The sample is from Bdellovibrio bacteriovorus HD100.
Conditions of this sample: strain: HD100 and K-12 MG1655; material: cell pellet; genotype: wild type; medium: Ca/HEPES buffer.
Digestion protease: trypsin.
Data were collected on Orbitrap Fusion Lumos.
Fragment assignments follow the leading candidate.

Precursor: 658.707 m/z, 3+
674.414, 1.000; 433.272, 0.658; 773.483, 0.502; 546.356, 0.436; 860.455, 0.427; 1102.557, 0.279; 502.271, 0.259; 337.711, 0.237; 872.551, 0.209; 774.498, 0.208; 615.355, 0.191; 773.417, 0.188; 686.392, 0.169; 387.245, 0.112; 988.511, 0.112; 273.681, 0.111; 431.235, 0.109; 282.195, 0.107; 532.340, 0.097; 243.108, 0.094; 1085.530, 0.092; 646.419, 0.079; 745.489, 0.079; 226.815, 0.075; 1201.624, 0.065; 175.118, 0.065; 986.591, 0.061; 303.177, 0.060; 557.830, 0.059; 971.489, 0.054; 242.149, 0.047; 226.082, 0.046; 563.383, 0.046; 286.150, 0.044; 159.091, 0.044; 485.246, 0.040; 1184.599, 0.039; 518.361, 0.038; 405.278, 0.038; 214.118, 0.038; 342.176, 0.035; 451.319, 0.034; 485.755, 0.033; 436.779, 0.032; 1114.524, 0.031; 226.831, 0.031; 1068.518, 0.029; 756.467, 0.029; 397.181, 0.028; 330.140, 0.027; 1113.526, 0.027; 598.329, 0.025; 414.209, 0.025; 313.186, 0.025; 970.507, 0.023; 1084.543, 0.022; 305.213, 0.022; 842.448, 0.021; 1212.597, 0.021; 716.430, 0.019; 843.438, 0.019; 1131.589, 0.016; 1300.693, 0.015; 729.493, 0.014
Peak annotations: y1 = 175.118, int(VN) = 214.118, int(LQ) = 242.149, int(NQ) = 243.108, y2-NH3 = 286.150, y2 = 303.177, tag ion = 305.213, int(VVN) = 313.186, int(NQS) = 330.140, int(VNQ) = 342.176, a1 = 405.278, y3-NH3 = 414.209, y3 = 431.235, b1 = 433.272, y4-NH3 = 485.246, y9-H2O²⁺ = 485.755, y4 = 502.271, a2 = 518.361, b2 = 546.356, y5-NH3 = 598.329, y5 = 615.355, a3 = 646.419, b3 = 674.414, y6 = 686.392, a4 = 745.489, y7 = 773.417, b4 = 773.483, y8-H2O = 842.448, y8 = 860.455, b5 = 872.551, y9-H2O = 970.507, y9-NH3 = 971.489, b6 = 986.591, y9 = 988.511, y10-H2O = 1084.543, y10-NH3 = 1085.530, y10 = 1102.557, y11-NH3 = 1184.599, y11 = 1201.624, y12 = 1300.693
Top candidate: [TMTpro]-QLQVVNQSSALAQQR
Estimated probability: 99%
Next best: -
Formula: C77[13C]7H145N25[15N]2O27
Calculated mass: 1973.0979 Da
Share of listed intensity explained: 80%
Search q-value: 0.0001
Organism: Bdellovibrio bacteriovorus
Neutral mass: 1973.099 Da
Order not fixed by the main ion series: none